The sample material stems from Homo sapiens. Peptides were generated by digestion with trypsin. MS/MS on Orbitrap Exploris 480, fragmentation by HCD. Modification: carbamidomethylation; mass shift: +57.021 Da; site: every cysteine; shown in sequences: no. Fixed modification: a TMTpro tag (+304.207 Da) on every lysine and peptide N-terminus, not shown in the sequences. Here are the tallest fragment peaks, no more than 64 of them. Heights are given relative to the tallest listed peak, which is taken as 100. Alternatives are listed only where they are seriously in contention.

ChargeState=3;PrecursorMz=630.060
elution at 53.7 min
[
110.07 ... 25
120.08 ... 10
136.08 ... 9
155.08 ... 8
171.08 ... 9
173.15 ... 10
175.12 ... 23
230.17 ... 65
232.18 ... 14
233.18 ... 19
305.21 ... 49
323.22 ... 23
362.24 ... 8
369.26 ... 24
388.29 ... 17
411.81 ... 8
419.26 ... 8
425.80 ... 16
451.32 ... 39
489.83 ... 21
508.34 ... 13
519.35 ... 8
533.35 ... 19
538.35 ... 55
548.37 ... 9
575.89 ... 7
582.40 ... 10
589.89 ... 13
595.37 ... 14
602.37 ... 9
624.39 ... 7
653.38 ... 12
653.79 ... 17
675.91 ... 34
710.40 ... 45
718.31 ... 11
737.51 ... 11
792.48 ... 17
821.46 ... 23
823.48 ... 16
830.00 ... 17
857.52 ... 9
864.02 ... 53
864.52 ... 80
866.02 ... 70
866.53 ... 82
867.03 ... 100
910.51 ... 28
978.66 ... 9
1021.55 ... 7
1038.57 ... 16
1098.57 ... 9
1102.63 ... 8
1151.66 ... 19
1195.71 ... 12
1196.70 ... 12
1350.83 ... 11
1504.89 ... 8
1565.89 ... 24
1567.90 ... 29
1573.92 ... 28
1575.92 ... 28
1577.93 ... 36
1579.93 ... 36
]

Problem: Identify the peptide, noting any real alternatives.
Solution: KIQSLGDSK (high)

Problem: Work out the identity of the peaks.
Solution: 451.32 [y1+], 538.35 [y2+], 653.38 [y3+], 710.40 [y4+], 823.48 [y5+], 910.51 [y6+], 1038.57 [y7+], 1151.66 [y8+], 737.51 [b1+], 369.26 [b1++], 425.80 [b2++], 978.66 [b3+], 489.83 [b3++], 533.35 [b4++], 589.89 [b5++], 1350.83 [b7+], 675.91 [b7++], 1021.55 [y7-NH3+], 624.39 [precursor-NH3+++], 305.21 [intact tag]

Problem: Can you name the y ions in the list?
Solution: y1, y2, y3, y4, y5, y6, y7 and y8.

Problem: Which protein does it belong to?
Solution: Alanine--tRNA ligase, cytoplasmic (AARS1, P49588), residues 396 to 404.

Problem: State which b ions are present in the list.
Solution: b1, b2, b3, b4, b5 and b7.